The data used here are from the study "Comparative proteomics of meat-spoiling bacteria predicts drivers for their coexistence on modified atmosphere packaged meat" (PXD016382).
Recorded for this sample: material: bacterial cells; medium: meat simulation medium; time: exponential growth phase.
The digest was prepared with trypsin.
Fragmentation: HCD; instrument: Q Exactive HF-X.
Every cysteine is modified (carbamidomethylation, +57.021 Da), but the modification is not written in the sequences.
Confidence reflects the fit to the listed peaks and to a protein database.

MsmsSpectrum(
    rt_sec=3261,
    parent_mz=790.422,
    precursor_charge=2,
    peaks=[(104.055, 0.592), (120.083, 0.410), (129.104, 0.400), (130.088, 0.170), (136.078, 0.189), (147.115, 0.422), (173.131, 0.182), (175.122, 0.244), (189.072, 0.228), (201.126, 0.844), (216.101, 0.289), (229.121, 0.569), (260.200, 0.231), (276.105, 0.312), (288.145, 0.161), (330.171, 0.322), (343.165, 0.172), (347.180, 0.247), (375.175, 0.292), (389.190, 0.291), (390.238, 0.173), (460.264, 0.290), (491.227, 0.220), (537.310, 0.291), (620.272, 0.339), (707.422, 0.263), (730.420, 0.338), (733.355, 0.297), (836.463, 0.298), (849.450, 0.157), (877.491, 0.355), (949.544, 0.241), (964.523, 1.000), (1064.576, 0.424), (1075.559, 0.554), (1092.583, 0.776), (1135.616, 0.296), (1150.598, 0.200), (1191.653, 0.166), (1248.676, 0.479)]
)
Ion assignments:
m/z 104.06: imm. M
m/z 120.08: imm. F
m/z 129.10: y1-H2O
m/z 130.09: y1-NH3
m/z 147.12: y1
m/z 173.13: a2
m/z 189.07: internal-MG
m/z 201.13: b2
m/z 216.10: internal-QS
m/z 229.12: internal-DL
m/z 260.20: y2
m/z 276.11: internal-SMG
m/z 375.18: internal-SMGV
m/z 389.19: b4
m/z 730.42: y6
m/z 877.49: y7
m/z 964.52: y8
m/z 1075.56: y9-NH3
m/z 1092.58: y9
m/z 1191.65: y10
m/z 1248.68: y11
Putative IDs:
  LSMGVQSFNQDLLK	confident
Molecular formula: C69H114N18O22S; Intensity explained: 65%; Bonds covered: 9 of 13; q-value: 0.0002; From protein: Heme chaperone HemW (hemN, A0A1D2LDX4); Location: 116-129; Organism: Brochothrix thermosphacta; Neutral mass: 1578.829 Da; Order not fixed by the main ion series: L1-S2, N9-L12